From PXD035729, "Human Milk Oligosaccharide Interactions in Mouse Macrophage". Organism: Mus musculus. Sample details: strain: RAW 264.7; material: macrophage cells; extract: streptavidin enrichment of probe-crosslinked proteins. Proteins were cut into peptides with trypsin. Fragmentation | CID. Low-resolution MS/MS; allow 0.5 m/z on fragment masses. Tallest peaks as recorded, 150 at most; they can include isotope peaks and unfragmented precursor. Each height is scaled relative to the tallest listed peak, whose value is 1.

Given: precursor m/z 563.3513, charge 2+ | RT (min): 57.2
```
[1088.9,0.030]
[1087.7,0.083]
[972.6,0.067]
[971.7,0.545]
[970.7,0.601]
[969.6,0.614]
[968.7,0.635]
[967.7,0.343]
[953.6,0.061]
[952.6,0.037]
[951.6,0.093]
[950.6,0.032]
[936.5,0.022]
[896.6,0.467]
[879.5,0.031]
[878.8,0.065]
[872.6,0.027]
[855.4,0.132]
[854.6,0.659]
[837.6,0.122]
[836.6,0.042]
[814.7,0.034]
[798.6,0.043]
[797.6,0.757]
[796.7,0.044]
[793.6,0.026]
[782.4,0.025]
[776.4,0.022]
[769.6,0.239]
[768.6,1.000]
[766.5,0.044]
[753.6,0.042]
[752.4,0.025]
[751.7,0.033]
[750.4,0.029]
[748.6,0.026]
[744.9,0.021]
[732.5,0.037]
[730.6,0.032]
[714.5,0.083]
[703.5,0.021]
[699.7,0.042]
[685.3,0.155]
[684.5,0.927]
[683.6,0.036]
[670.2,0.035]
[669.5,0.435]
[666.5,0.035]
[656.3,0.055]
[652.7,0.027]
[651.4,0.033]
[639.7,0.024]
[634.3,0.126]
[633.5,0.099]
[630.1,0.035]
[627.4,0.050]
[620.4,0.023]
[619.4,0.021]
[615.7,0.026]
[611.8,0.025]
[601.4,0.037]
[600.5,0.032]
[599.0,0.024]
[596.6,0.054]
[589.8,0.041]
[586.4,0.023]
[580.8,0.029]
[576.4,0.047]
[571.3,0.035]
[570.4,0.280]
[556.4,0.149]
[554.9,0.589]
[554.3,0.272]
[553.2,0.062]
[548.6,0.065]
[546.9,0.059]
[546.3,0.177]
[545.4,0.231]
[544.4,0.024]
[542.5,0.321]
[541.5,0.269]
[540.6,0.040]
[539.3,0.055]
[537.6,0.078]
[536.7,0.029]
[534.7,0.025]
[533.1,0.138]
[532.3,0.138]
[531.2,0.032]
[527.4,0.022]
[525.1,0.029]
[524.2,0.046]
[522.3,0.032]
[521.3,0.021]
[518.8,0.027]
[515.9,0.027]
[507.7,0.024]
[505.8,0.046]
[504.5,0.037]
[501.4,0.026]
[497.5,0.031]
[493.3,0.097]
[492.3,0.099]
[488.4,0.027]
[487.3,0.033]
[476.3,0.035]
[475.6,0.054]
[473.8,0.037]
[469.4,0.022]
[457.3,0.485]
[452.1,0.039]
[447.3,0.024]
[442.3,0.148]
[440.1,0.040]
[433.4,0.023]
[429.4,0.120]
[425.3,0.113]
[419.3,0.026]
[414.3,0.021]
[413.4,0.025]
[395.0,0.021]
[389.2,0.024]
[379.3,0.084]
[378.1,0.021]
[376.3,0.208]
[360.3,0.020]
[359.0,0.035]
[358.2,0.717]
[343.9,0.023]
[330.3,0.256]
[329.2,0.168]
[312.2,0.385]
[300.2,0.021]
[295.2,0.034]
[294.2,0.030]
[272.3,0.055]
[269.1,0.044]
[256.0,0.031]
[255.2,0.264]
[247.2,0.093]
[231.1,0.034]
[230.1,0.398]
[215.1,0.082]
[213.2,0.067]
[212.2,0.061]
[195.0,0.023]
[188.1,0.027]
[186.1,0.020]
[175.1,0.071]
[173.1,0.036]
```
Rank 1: [TMT6plex]-QVLNIGPR
Probability: 0.99
PTMs: a TMT 6/10/11-plex tag on the N-terminus
Precursor mass error: +1.0 ppm
Explained intensity: 47%
Precursor neutral mass: 1124.688 Da
Peak annotations:
| m/z | ion |
|---|---|
| 175.1 | y1 |
| 255.2 | y2-NH3 |
| 272.3 | y2 |
| 312.2 | y3-NH3 |
| 329.2 | y3 |
| 330.3 | a1 |
| 358.2 | b1 |
| 359.0 | b1 isotope |
| 425.3 | y4-NH3 |
| 429.4 | a2 |
| 442.3 | y4 |
| 457.3 | b2 |
| 539.3 | y5-NH3 |
| 542.5 | a3 |
| 554.3 | precursor-H2O^2 |
| 556.4 | y5 |
| 570.4 | b3 |
| 571.3 | b3 isotope |
| 666.5 | b4-H2O |
| 669.5 | y6 |
| 684.5 | b4 |
| 685.3 | b4 isotope |
| 768.6 | y7 |
| 769.6 | y7 isotope |
| 797.6 | b5 |
| 798.6 | b5 isotope |
| 836.6 | b6-H2O |
| 837.6 | b6-NH3 |
| 854.6 | b6 |
| 951.6 | b7 |
| 952.6 | b7 isotope |